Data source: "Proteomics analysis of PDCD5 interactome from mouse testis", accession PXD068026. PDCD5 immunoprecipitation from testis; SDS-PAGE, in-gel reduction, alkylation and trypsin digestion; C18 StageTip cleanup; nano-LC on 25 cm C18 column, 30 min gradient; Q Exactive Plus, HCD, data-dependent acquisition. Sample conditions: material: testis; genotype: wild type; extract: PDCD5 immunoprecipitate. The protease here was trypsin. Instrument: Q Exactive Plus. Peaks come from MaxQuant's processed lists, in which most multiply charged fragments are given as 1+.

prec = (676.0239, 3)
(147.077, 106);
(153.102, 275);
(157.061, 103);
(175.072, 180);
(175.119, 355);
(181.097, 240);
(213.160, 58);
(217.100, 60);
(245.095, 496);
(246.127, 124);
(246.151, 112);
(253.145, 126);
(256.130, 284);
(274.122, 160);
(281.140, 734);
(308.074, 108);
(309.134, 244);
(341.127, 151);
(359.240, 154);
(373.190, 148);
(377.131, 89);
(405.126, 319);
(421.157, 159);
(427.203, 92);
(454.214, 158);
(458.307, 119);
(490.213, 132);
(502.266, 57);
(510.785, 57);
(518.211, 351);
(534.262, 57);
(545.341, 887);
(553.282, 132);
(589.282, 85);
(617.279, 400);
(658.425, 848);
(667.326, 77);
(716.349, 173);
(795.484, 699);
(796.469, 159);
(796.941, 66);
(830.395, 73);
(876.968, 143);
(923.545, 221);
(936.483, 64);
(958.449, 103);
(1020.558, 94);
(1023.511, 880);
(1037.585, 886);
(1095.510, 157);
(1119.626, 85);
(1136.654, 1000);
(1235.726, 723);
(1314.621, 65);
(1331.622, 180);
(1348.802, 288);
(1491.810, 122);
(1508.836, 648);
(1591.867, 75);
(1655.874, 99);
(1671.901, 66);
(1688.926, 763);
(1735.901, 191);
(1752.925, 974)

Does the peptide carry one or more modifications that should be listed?
Yes, the peptide bears oxidation on M5 and carbamidomethylation on C6.

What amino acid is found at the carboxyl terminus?
Residue: arginine (R).

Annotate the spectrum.
175.119  y1 +R
359.240  y3 +LA
458.307  y4 +V
545.341  y5 +S
658.425  y6 +L
795.484  y7 +H
923.545  y8 +Q
1037.585  y9 +N
1136.654  y10 +V
1235.726  y11 +V
1348.802  y12 +L
1508.836  y13 +C(+57.02)
1655.874  y14 +M(+15.99)
1752.925  y15 +P
876.968  y15^2
175.072  b2 +SS
1020.558  y9-NH3
510.785  y9-NH3^2
1119.626  y10-NH3
1491.810  y13-NH3
1591.867  y14-CH4SO
1688.926  y15-CH4SO
1735.901  y15-NH3
157.061  b2-H2O
256.130  b3-H2O
147.077  a2
213.160  internal LV
217.100  internal PM(+15.99)-CO
245.095  internal PM(+15.99)
246.127  internal C(+57.02)L-CO
274.122  internal C(+57.02)L
308.074  internal M(+15.99)C(+57.02)
373.190  internal C(+57.02)LV
405.126  internal PM(+15.99)C(+57.02)
421.157  internal M(+15.99)C(+57.02)L
518.211  internal PM(+15.99)C(+57.02)L
617.279  internal PM(+15.99)C(+57.02)LV
716.349  internal PM(+15.99)C(+57.02)LVV

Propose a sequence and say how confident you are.
SSVPM(+15.99)C(+57.02)LVVNQHLSVLAR
Confidence: very strong

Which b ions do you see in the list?
b2.